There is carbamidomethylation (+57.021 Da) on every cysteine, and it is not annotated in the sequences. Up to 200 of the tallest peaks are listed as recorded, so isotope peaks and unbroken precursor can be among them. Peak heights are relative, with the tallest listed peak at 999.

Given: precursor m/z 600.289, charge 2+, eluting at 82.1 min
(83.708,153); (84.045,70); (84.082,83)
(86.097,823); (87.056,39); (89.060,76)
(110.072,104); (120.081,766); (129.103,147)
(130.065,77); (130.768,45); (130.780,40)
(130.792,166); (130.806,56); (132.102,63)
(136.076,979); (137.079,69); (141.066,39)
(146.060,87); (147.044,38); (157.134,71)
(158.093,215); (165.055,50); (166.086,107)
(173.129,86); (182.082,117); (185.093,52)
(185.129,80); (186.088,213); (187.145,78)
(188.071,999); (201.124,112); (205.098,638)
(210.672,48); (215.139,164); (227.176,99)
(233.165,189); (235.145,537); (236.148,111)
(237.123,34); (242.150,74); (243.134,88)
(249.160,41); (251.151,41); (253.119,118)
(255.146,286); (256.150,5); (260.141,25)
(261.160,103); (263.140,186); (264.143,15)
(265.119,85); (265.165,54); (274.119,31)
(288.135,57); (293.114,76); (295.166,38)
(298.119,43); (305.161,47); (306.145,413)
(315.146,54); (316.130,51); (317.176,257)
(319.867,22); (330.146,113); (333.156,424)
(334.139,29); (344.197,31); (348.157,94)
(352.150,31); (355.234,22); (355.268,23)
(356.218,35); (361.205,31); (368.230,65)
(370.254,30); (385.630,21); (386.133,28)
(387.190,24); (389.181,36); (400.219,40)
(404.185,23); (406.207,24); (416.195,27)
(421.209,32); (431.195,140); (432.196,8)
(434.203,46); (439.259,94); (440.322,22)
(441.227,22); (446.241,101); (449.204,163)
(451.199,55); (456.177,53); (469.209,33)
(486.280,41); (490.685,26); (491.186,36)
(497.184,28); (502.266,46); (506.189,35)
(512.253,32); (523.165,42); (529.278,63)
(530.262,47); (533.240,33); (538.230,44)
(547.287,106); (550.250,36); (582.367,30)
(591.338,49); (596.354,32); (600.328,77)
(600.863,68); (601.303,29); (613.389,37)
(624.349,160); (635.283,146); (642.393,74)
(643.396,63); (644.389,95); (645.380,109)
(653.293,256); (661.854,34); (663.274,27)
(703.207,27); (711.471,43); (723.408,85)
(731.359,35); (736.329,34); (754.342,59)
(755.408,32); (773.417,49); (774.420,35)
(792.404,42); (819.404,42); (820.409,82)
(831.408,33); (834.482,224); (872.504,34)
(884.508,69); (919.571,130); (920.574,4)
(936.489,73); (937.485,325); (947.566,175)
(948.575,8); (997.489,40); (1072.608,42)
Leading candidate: NAFLTPSYTW
Match probability: 99%
Could also be: n/a
Bond coverage: 7 of 9 | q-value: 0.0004 | Protein match: Disks large-associated protein 5 (DLGAP5, Q15398) | Protein positions: 334-343 | Observed mass: 1198.563 Da | Order not fixed by the main ion series: N1-A2, P6-S7
What each peak is:
136.076	imm(Y)
86.097	imm(L/I)
120.081	imm(F)
205.098	y1
333.156	b3
306.145	y2
653.293	y5
158.093	a2
186.088	b2
449.204	int(TPSY)
635.283	y5-18
330.146	int(PSY-18)
547.287	b5
446.241	b4
348.157	int(PSY)
137.079	imm(Y) M+1
529.278	b5-18
754.342	y6
288.135	y2-18
451.199	y3-18
315.146	b3-18
316.130	b3-17
305.161	a3
530.262	b5-17
538.230	y4-18
87.056	a1
736.329	y6-18
469.209	y3
352.150	int(SYT)
334.139	int(SYT-18)

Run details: Source organism: Homo sapiens. Recorded for this sample: strain: Fibro-iPSC; material: cells; treatment: interferon gamma; dose: 40 ng/mL; time: 72 hours; extract: MHC class I immunoprecipitation (W6/32). The peptides were analyzed without enzymatic digestion. The instrument used was Q Exactive HF.